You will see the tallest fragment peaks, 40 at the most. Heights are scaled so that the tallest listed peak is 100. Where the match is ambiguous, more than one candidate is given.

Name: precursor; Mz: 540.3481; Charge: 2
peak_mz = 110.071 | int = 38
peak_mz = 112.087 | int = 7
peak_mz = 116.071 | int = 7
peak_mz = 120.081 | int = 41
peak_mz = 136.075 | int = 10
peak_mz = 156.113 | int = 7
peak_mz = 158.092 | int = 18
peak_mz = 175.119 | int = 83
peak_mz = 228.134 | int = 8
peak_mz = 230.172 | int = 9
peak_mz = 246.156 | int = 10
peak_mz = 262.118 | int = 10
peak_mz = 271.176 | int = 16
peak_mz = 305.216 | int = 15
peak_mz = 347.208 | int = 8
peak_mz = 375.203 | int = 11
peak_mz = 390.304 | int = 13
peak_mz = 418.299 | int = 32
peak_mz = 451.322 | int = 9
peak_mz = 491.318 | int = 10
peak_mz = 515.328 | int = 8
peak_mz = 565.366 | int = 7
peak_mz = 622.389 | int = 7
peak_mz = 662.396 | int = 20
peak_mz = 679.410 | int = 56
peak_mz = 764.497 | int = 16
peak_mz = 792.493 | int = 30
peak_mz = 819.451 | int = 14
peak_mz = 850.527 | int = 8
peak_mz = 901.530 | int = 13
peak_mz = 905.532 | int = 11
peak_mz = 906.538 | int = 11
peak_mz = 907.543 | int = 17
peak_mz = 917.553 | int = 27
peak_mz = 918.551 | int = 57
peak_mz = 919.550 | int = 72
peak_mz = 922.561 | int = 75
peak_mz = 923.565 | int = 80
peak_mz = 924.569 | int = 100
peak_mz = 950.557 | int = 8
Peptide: (tmtpro)-LFGGLLR - very high
Formula: C45[13C]7H87N11[15N]2O11 | Calculated monoisotopic mass: 1078.6824 Da | Mass error: -0.7 ppm | Intensity explained: 40% | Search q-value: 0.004 | Organism: Homo sapiens
Marked peaks: 175.119 -> y1, 515.328 -> y5, 662.396 -> y6, 418.299 -> b1, 565.366 -> b2, 622.389 -> b3, 679.410 -> b4, 792.493 -> b5, 158.092 -> y1-NH3, 271.176 -> y2-NH3, 390.304 -> a1, 764.497 -> a5, 228.134 -> int GGL, 262.118 -> int FGG, 375.203 -> int FGGL, 112.087 -> Imm-R-NH3, 120.081 -> Imm-F, 305.216 -> whole tag

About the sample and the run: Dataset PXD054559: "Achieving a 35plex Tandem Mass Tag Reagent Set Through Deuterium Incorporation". The sample under study is from Homo sapiens. Conditions of this sample: material: cells. Digested with trypsin. Fragmented by HCD.